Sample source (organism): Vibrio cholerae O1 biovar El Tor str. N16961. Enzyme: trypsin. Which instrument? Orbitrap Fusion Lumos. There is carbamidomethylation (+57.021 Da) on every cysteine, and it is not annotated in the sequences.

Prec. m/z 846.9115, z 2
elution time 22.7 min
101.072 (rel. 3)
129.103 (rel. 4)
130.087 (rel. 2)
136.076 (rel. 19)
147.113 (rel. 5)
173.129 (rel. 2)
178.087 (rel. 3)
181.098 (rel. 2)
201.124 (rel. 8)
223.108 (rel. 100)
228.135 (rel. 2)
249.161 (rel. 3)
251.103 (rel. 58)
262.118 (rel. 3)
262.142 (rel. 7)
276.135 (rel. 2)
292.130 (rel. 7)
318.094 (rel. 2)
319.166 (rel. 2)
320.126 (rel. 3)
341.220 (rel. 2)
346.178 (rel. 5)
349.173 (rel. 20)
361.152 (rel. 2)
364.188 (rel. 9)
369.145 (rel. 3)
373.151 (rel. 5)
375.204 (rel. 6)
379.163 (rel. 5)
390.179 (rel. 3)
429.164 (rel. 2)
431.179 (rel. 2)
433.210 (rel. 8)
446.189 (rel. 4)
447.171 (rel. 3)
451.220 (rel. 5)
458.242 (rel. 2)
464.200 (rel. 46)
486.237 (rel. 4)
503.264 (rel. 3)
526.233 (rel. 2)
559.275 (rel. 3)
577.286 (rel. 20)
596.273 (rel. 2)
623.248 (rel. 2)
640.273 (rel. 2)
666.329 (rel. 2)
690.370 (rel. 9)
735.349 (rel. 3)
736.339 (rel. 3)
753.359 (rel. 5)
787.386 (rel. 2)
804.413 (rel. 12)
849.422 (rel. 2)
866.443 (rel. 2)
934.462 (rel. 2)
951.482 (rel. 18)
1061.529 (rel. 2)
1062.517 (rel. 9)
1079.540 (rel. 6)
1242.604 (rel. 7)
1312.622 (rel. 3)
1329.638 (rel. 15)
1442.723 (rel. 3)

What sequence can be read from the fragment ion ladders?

Converting the precursor at m/z 846.9115 (2+) to neutral mass gives 1691.808 Da.

y ladder as read from the C-terminus, with water plus a proton (19.018) as the base:
y1 147.113: +128.095 = K
y2 262.142: +115.029 = D
y3 349.173: +87.031 = S
y4 464.200: +115.027 = D
y5 577.286: +113.086 = L/I
y6 690.370: +113.084 = L/I
y7 804.413: +114.043 = N
y8 951.482: +147.069 = F
y9 1079.540: +128.058 = Q
y10 1242.604: +163.064 = Y
y11 1329.638: +87.034 = S
y12 1442.723: +113.085 = L/I
From the final y ion to the full peptide (MH+): 250.09 = a gap that may be S + Y (this step gives no order)

b series, read from the N-terminus, beginning at a proton (1.007):
b2 251.103: +250.096 = a gap that may be S + Y (this step gives no order)
b3 364.188: +113.085 = L/I
b4 451.220: +87.032 = S

Reading, N- to C-terminus: <250.096>LSYQFNLLDSDK (unresolved stretches are given as masses). Any L could be I.

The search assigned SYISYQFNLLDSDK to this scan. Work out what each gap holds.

Gap 250.096 -> SY (250.095)
Peptide mass: 1691.804 Da (calculated).

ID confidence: almost certain, 99%
Assigned peaks: 223.108 (a2), 251.103 (b2), 464.200 (y4), 577.286 (y5), 349.173 (y3), 136.076 (imm(Y)), 951.482 (y8), 1329.638 (y11), 804.413 (y7), 690.370 (y6), 364.188 (b3), 1062.517 (y9-NH3), 201.124 (int IS), 433.210 (b4-H2O), 292.130 (int YQ), 262.142 (y2), 1242.604 (y10), 1079.540 (y9), 375.204 (int FNL), 379.163 (int SYQ), 147.113 (y1), 346.178 (b3-H2O), 451.220 (b4), 129.103 (y1-H2O), 446.189 (y4-H2O), 559.275 (y5-H2O), 390.179 (int QFN), 262.118 (int FN), 503.264 (int QFNL), 447.171 (y4-NH3), 101.072 (imm(Q)), 1442.723 (y12), 1312.622 (y11-NH3), 787.386 (y7-NH3), 1061.529 (y9-H2O), 526.233 (int SYQF), 228.135 (int NL), 276.135 (int QF), 431.179 (int LDSD), 173.129 (int IS-CO), 130.087 (y1-NH3), 596.273 (b5-H2O), 341.220 (int NLL), 934.462 (y8-NH3), 361.152 (int SYQ-H2O), 318.094 (int DSD)